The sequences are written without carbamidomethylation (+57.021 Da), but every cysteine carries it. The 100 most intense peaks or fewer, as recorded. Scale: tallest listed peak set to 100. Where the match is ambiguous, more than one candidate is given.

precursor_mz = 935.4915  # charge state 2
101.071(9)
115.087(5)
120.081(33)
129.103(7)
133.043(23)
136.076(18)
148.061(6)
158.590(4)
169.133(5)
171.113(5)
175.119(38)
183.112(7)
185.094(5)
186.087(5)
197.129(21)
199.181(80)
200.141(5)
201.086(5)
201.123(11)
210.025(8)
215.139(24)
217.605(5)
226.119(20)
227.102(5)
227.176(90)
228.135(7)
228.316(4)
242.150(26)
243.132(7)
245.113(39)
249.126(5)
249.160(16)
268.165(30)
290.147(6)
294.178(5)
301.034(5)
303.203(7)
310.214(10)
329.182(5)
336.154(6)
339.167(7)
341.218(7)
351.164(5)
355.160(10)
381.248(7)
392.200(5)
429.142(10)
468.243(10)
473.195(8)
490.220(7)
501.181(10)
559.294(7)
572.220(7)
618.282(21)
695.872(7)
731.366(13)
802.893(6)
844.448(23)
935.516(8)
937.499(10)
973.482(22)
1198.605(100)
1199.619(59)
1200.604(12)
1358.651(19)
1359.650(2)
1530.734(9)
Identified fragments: y1 at 175.119, y2 at 290.147, y4 at 490.220, y5 at 618.282, y6 at 731.366, y7 at 844.448, y8 at 973.482, y10 at 1198.605, y11 at 1358.651, y13 at 1530.734, b2 at 227.176, y4-NH3 at 473.195, a2 at 199.181, int LT-H2O at 197.129, int AE at 201.086, int LT at 215.139, int PQ at 226.119, int IQ at 242.150, int EL at 243.132, int PQE at 355.160, int PQEL at 468.243, immonium Q at 101.071, immonium C(cam) at 133.043, y11 M+1 at 1359.650
ID: IILTACPQELIQAEDR
Conf.: high
PTMs: only the fixed ones
Intensity explained: 57%
Backbone bonds with an ion: 11 of 15
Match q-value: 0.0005
Source protein: MKIAA0225 protein (Nup205, Q6ZQG1)
Position in protein: 1351-1366
Taxon: Mus musculus
Measured neutral mass: 1868.968 Da
Termini: one end was not made by the enzyme

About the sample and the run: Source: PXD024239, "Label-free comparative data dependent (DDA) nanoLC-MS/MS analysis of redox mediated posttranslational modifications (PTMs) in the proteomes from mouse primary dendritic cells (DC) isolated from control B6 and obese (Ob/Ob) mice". Species of origin: Mus musculus. Protease for the digest: trypsin. The experiment used Q Exactive HF as its mass spectrometer.